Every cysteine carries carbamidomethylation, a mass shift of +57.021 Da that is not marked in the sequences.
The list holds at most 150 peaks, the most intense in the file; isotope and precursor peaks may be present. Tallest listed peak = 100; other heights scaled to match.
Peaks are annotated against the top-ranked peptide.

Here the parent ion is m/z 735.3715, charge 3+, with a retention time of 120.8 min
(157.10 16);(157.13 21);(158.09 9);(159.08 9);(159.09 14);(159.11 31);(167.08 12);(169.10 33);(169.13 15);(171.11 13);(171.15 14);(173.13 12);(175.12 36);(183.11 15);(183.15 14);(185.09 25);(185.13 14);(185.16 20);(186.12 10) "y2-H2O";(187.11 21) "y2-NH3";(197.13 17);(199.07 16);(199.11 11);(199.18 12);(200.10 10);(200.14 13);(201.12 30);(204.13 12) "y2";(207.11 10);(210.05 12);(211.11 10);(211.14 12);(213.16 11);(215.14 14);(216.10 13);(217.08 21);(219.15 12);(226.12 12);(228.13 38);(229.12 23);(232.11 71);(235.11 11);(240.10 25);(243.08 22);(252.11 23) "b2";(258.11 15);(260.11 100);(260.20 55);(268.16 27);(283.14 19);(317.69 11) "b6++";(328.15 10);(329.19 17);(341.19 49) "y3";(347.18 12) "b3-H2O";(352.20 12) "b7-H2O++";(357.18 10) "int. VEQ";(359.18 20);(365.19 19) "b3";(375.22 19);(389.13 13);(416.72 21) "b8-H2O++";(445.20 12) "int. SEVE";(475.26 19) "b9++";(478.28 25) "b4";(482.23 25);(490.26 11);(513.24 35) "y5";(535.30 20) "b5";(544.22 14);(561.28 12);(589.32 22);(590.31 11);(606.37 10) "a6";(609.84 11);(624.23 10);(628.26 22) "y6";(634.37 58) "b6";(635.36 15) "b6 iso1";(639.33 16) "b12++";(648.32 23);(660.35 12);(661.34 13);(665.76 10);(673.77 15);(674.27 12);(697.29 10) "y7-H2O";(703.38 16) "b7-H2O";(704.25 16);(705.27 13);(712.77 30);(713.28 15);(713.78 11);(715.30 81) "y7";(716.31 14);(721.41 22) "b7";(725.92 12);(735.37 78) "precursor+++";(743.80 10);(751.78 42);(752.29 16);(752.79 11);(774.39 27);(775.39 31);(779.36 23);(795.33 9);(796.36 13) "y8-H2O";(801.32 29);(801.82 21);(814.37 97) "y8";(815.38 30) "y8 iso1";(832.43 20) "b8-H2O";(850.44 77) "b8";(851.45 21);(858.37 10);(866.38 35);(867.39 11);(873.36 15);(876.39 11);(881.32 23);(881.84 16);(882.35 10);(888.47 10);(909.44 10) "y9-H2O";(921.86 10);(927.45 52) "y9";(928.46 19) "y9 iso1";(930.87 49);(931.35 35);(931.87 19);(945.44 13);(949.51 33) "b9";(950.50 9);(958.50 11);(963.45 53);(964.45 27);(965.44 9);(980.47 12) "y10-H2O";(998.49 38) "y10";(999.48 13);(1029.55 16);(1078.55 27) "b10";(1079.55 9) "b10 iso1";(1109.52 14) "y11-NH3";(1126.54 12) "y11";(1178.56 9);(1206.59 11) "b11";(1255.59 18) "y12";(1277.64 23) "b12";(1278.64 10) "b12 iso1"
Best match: HNLLGVSEVEQAIVSDGDHGK
Match probability: 0.99
Formula: C93H150N28O34 | Calculated mass: 2203.0869 Da | Precursor error: +2.6 ppm | Cleavages seen: 17 of 20 | Source protein: Vacuolar protein sorting-associated protein 45 (vps-45, H2KYN0) | Position in protein: 336-356 | Measured neutral mass: 2203.093 Da | Order not fixed by the main ion series: H1-N2, G17-D18, G20-K21

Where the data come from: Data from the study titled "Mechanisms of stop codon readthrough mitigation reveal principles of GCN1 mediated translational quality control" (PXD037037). Species in the dataset: Caenorhabditis elegans and Homo sapiens. Peptides were generated by digestion with trypsin. The spectra come from Q Exactive HF, and fragmentation was by HCD.